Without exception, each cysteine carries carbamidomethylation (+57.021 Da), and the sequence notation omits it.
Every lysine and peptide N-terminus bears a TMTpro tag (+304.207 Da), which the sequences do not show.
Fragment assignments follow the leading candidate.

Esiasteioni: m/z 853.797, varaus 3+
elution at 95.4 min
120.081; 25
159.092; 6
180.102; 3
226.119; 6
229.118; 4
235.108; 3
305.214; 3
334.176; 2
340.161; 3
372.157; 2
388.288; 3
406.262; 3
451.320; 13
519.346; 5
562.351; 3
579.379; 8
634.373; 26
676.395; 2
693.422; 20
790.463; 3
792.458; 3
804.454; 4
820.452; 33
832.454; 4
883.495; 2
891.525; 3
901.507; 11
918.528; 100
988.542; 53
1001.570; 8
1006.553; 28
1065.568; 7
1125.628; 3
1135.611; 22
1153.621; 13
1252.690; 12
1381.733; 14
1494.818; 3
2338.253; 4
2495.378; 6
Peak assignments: y1 +K = 451.320, y2 +Q = 579.379, y3 +N = 693.422, y5 +PQ = 918.528, y6 +M(ox) = 1065.568, b1 +T = 406.262, b2 +I = 519.346, b3 +D = 634.373, b4 +W = 820.452, b6 +VS = 1006.553, b7 +F = 1153.621, b8 +V = 1252.690, b9 +E = 1381.733, b10 +I = 1494.818, y2-NH3 = 562.351, y3-NH3 = 676.395, y4-NH3 = 804.454, y6-CH4SO = 1001.570, b5-H2O = 901.507, b6-H2O = 988.542, b7-H2O = 1135.611, a4 = 792.458, a7 = 1125.628, int PQ = 226.119, int ID = 229.118, int SF = 235.108, int VSF = 334.176, int PQN = 340.161, immonium F = 120.081, immonium W = 159.092, tag ion = 305.214
Ranking:
  TIDWVSFVEIM(ox)PQNQK - firm
PTMs: oxidation on M11
Formula: C104[13C]14H185N23[15N]4O33S
Explained intensity: 94%
Cleavages seen: 13 of 15
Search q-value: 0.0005
Neutral mass: 2558.369 Da
Residues the ladder does not order: V5-S6, P12-Q13

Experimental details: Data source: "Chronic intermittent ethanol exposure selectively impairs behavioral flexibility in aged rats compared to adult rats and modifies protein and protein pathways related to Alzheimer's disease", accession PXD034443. Organism: Rattus norvegicus. Sample conditions: material: hippocampus; time: aged (70 weeks old at start); tmt mix: ethanol gavage and water gavage rats; fraction: 13. The sample was digested using trypsin. The mass spectrometer used for acquisition was Q Exactive HF.